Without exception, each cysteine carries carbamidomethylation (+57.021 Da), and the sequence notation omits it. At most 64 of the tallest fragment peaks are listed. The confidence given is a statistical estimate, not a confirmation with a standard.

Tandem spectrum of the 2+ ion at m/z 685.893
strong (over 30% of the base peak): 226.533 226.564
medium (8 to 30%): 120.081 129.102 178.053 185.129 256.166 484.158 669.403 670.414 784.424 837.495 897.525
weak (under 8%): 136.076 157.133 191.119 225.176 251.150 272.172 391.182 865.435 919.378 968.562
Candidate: ALAFAIDPNVIAR
Reliability: 0.99
Alternative assignments: nothing close
PTMs: none | Explained intensity: 31% | Bonds covered: 6 of 12 | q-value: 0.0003 | From protein: ABC transporter substrate-binding protein (CBS1_06745, A0ABX5QSM1) | Location: 299-311 | Precursor neutral mass: 1369.771 Da | Order taken from the database: A1-L2, P8-R13
Peak labels: {"120.081": "imm(F)", "157.133": "a2", "185.129": "b2", "256.166": "b3", "669.403": "y6", "784.424": "y7", "897.525": "y8", "968.562": "y9"}

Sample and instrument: The biological source of the sample is Fervidobacterium changbaicum. Conditions of this sample: strain: CBS-1; genome: CP026721. Proteins were proteolysed with trypsin. MS used: Orbitrap Exploris 480.